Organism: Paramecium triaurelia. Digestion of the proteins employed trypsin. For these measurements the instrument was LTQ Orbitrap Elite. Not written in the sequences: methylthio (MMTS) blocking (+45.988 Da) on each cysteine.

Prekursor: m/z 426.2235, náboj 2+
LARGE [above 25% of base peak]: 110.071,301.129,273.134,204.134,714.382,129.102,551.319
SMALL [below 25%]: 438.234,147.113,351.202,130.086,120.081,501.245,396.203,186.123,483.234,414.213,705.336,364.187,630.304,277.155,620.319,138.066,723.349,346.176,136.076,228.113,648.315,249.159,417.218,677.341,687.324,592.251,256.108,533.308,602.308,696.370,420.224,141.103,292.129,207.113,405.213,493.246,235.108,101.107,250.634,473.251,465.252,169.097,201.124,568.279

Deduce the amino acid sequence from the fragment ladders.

The uncharged mass of the precursor at m/z 426.2235 (2+) is 850.432 Da.

Start at 19.018 (water plus a proton) and follow the y series from the C-terminus:
y1 147.113: +128.095 = K
y2 204.134: +57.021 = G
y3 351.202: +147.068 = F
y4 438.234: +87.032 = S
y5 551.319: +113.085 = L/I
y6 714.382: +163.063 = Y
Step from the final y ion to the whole peptide (MH+): 137.06 = H

b series, read from the N-terminus, starting from a proton (1.007):
b2 301.129: +300.122 = a mass that would fit H + Y, or N + W
b3 414.213: +113.084 = L/I
b4 501.245: +87.032 = S
b5 648.315: +147.070 = F
b6 705.336: +57.021 = G
Interval from the last b ion to the full peptide (MH+ less H2O): 128.09 = K

Answer: the peptide is HYLSFGK, with calculated mass 850.434 Da. The mass differences alone cannot distinguish L from I.

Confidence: 0.99
Interpreted peaks:
imm H: 110.07
b2: 301.13
a2: 273.13
y2: 204.13
y6: 714.38
y1-18: 129.10
y5: 551.32
y4: 438.23
y1: 147.11
y3: 351.20
y1-17: 130.09
imm F: 120.08
b4: 501.25
b3-18: 396.20
y2-18: 186.12
b4-18: 483.23
b3: 414.21
b6: 705.34
int(YLS): 364.19
b5-18: 630.30
int(YL): 277.16
a5: 620.32
int(YLS-18): 346.18
imm Y: 136.08
b5: 648.32
int(YL-28): 249.16
prec-18(2+): 417.22
a6: 677.34
b6-18: 687.32
y5-18: 533.31
y6-18: 696.37
y4-18: 420.22
int(SFG): 292.13
int(SF-28): 207.11
int(LSFG): 405.21
int(SF): 235.11
imm K: 101.11
a4: 473.25
int(LS): 201.12